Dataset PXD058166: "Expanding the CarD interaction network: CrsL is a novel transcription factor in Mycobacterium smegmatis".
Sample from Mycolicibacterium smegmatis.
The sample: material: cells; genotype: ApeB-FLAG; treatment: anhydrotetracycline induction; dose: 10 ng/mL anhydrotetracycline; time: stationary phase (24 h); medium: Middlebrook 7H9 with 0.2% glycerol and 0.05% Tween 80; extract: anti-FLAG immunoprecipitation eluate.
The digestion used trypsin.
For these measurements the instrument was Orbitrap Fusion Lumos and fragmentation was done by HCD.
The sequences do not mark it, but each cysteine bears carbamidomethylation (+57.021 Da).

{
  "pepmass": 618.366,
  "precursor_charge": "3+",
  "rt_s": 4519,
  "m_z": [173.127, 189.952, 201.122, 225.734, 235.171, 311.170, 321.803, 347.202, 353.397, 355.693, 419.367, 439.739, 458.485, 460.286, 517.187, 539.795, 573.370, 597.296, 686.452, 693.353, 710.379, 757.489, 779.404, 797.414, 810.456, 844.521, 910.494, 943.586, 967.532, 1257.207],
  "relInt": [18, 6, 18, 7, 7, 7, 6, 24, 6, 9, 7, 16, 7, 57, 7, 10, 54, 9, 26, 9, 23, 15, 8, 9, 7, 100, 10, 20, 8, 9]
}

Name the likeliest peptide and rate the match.
  VTPVNATNLVSALLLTAR, 99%

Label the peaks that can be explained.
844.52 y8; 460.29 y4; 573.37 y5; 686.45 y6; 347.20 y3; 943.59 y9; 173.13 a2; 201.12 b2; 757.49 y7; 910.49 b9; 597.30 PVNATN internal; 797.41 b8; 779.40 b8-H2O; 311.17 PVN internal

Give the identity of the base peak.
Ion: y8. m/z: 844.521. Corresponds to the last 8 residues (SALLLTAR), charge 1+.

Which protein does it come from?
Acyltransferase plsB1 (MSMEI_4586, I7FQL6), residues 476 to 493.